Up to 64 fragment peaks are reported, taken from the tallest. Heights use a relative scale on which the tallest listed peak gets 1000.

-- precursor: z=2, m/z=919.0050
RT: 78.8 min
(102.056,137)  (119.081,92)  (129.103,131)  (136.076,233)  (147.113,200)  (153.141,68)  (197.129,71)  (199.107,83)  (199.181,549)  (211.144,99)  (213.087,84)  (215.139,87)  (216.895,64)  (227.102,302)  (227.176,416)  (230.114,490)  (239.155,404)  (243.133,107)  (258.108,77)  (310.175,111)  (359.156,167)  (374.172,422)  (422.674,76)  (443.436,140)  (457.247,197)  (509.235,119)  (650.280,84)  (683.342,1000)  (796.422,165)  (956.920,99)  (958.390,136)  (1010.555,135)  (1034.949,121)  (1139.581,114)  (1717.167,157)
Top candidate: LITQELETILPEFYK - secure, 99%
Chemical formula: C87H137N17O26
Calculated monoisotopic mass: 1835.9921 Da
Precursor error: +1.8 ppm
Matched intensity: 76%
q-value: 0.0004
From protein: Glycerol-3-phosphate dehydrogenase [NAD(P)+] (gpsA, A0A0B7GXJ9)
Fragment matches:
(102.056,137)[imm. E]  (119.081,92)[?]  (129.103,131)[y1-H2O]  (136.076,233)[imm. Y]  (147.113,200)[y1]  (153.141,68)[?]  (197.129,71)[internal IT-H2O]  (199.107,83)[internal PE-CO]  (199.181,549)[a2]  (211.144,99)[internal LP]  (213.087,84)[?]  (215.139,87)[internal IT]  (216.895,64)[?]  (227.102,302)[internal PE]  (227.176,416)[b2]  (230.114,490)[internal TQ]  (239.155,404)[?]  (243.133,107)[internal EL]  (258.108,77)[internal QE]  (310.175,111)[y2]  (359.156,167)[internal TQE]  (374.172,422)[internal PEF]  (422.674,76)[?]  (443.436,140)[?]  (457.247,197)[y3]  (509.235,119)[?]  (650.280,84)[?]  (683.342,1000)[y5]  (796.422,165)[y6]  (956.920,99)[?]  (958.390,136)[?]  (1010.555,135)[y8]  (1034.949,121)[?]  (1139.581,114)[y9]  (1717.167,157)[?]

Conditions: Conditions of this sample: material: cell pellet. Cleavage enzyme: trypsin. Instrument | Q Exactive.